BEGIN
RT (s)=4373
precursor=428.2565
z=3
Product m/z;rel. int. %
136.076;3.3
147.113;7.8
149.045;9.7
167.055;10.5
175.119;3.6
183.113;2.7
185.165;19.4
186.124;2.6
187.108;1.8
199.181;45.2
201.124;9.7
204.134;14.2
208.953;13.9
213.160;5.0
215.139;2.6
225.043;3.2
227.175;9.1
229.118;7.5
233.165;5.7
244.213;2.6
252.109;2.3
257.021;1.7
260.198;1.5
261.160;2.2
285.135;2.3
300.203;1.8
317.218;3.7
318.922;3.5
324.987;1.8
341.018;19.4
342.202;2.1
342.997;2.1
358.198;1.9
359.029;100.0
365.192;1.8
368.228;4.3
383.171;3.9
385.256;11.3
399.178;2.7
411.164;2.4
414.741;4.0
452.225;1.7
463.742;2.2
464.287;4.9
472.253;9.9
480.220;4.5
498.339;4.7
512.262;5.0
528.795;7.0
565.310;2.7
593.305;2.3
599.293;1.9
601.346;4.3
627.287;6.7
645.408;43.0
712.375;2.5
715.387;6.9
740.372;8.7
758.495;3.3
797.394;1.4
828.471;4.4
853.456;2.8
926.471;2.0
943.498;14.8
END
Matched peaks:
- y1+, 147.113
- y2+, 204.134
- y3+, 317.218
- y4+, 464.287
- y5+, 601.346
- y6+, 715.387
- y6++, 358.198
- y7+, 828.471
- y7++, 414.741
- y8+, 943.498
- y8++, 472.253
- y9++, 528.795
- b2+, 227.175
- y2-H2O+, 186.124
- y2-NH3+, 187.108
- y8-NH3+, 926.471
- y8-NH3++, 463.742
- a2+, 199.181
- internal IID, 342.202
- internal INH, 365.192
- internal NHF, 399.178
- internal DINH, 480.220
- internal INHF, 512.262
First choice: LIIDINHFIGK - 0.99
Mods: none; Theoretical neutral mass: 1281.7445 Da; Intensity explained: 32%; Cleavages seen: 9 of 10; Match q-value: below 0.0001; Protein's organism: Entamoeba histolytica; Order taken from the database: none

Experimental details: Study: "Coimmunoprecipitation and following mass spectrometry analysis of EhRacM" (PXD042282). Biological source: Entamoeba histolytica HM-1:IMSS. Sample details: strain: HM-1:IMSS; material: trophozoites; genotype: empty vector (pEhEx-HA mock); treatment: DSP crosslinking; medium: BIS medium; extract: anti-HA co-immunoprecipitation eluate. Enzyme used for proteolysis: trypsin. Measured on Orbitrap Fusion Lumos.